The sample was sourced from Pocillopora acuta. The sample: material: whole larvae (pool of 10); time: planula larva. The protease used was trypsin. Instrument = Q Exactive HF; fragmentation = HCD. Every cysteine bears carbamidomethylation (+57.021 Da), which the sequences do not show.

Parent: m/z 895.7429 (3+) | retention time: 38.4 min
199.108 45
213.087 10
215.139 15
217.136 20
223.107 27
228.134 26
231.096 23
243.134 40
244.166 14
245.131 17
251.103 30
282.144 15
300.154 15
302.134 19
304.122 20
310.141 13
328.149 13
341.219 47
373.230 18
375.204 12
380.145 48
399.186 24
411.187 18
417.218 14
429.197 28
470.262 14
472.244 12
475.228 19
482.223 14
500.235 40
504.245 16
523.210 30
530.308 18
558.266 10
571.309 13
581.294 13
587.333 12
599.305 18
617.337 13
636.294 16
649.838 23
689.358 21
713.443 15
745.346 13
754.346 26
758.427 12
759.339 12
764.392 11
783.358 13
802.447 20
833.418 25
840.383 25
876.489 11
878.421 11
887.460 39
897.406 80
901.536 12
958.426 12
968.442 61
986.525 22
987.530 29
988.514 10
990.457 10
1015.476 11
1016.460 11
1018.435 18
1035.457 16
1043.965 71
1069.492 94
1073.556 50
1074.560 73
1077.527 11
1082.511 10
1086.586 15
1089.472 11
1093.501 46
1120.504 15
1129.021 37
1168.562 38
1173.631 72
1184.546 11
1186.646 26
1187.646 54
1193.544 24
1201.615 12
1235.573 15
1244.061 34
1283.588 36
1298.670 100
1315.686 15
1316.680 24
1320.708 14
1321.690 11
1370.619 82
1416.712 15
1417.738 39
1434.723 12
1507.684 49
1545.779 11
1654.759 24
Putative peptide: TPTEAVGNNFFHSDVTAGGFIGCMR
Confidence: 99%
Modifications: only the fixed ones | Elemental formula: C116H173N33O37S2 | Share of listed intensity explained: 49% | Bond coverage: 18 of 24 | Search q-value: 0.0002 | Precursor neutral mass: 2684.207 Da | Order taken from the database: T1-P2, G7-N8, N9-F10, G22-R25
Fragment matches:
199.11  b2
213.09  int TE-H2O
228.13  int AVG
231.10  int TE
282.14  b3-H2O
300.15  b3
302.13  int TEA
310.14  y5-NH3++
328.15  int PTE
375.20  int GGFI
399.19  int PTEA
411.19  b4-H2O
429.20  b4
482.22  b5-H2O
500.24  b5
523.21  y4
571.31  a6
581.29  b6-H2O
599.31  b6
636.29  y5
745.35  y14-H2O++
754.35  y14++
759.34  b14++
783.36  y6
840.38  y7
897.41  y8
958.43  y17++
968.44  y9
1016.46  b20-H2O++
1035.46  y19-NH3++
1043.97  y19++
1069.49  y10
1093.50  y20++
1120.50  y21-NH3++
1129.02  y21++
1168.56  y11
1184.55  y22-H2O++
1193.54  y22++
1244.06  y23++
1283.59  y12
1370.62  y13
1507.68  y14
1654.76  y15